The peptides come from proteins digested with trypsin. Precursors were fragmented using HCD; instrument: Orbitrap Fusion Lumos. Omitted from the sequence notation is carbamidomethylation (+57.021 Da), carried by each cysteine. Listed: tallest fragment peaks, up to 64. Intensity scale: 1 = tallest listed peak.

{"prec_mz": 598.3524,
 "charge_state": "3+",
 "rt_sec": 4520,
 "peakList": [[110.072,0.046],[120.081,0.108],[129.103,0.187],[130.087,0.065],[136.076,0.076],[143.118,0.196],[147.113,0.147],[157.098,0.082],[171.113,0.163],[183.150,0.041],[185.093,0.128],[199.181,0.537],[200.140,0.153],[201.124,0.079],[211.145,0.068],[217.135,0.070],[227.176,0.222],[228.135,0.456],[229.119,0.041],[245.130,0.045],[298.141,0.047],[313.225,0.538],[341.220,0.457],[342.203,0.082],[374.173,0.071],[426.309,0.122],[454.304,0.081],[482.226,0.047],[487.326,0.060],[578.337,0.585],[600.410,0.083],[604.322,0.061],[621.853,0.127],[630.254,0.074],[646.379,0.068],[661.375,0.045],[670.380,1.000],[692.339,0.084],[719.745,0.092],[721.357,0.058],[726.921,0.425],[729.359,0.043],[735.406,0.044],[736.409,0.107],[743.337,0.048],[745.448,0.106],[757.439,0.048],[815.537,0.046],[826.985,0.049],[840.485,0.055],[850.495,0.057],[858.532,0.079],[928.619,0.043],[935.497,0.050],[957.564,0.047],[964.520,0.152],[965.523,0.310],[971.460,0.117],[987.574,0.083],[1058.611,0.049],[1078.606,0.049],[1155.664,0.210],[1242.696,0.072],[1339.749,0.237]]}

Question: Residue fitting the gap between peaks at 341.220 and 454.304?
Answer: It works out to 113.084, which fits leucine or isoleucine (L/I) (residue mass 113.084).

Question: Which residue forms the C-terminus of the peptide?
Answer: The residue is lysine (K).

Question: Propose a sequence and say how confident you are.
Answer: LGGIIPSPAEIVEELKK
Match confidence: near certain

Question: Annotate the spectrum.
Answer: 147.11 is y1 +K, 646.38 is y5, 745.45 is y6 +V, 858.53 is y7 +I, 987.57 is y8 +E, 1058.61 is y9 +A, 1155.66 is y10 +P, 578.34 is y10(2+), 1242.70 is y11 +S, 621.85 is y11(2+), 1339.75 is y12 +P, 670.38 is y12(2+), 726.92 is y13(2+) +I, 840.49 is y16(2+) +GGI, 171.11 is b2 +LG, 228.14 is b3 +G, 341.22 is b4 +I, 454.30 is b5 +I, 129.10 is y1-18, 130.09 is y1-17, 661.38 is y12-18(2+), 143.12 is a2, 200.14 is a3, 313.23 is a4, 426.31 is a5, 157.10 is int PS-28, 183.15 is int IP-28, 185.09 is int PS, 199.18 is int II-28, 201.12 is int VE-28, 211.15 is int IP, 227.18 is int II, 229.12 is int VE, 298.14 is int PAE, 342.20 is int EIV, 482.23 is int PSPAE

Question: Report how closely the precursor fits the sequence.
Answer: Compared with the calculated m/z (598.3521), the error amounts to +0.4 ppm.

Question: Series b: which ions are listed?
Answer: b2, b3, b4 and b5.

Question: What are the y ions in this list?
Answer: y1, y5, y6, y7, y8, y9, y10, y11, y12, y13 and y16.

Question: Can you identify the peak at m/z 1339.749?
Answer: The signal at m/z 1339.749 is annotated y12: the last 12 residues (PSPAEIVEELKK), charge 1+.